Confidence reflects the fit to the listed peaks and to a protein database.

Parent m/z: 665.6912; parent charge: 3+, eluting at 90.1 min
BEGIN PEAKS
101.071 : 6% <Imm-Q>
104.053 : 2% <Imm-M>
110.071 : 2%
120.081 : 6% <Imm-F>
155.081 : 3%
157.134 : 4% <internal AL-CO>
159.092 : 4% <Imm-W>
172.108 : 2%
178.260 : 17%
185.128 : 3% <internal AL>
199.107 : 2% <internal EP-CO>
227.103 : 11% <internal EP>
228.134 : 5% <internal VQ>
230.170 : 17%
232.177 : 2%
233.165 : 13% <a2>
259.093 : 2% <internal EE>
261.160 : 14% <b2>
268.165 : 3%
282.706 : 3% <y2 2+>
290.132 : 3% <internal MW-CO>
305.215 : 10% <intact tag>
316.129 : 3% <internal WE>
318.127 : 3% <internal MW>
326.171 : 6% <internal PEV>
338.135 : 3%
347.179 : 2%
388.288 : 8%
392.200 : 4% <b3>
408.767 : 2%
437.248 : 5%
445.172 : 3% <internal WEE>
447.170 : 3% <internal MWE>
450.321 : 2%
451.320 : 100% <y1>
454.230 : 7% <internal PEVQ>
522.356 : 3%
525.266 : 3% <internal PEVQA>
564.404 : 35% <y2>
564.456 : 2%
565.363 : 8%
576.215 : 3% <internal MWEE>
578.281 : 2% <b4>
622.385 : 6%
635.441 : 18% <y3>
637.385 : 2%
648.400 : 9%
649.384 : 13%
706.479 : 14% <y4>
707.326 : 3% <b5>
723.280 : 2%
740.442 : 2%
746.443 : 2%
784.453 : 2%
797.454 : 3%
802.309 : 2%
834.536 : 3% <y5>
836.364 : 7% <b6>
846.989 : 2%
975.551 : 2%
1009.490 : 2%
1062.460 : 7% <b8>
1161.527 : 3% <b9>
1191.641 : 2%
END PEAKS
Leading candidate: LFMWEEPEVQAALK(tmtpro) - 99%
PTMs: a TMTpro tag on K14; Monoisotopic mass: 1994.0508 Da; Species: Mus musculus

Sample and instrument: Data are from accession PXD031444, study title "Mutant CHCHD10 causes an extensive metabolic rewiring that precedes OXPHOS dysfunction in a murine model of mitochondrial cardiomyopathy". Biological source: Mus musculus. Digested with trypsin. Peptides were fragmented with HCD and the spectra were recorded on Orbitrap Fusion Lumos.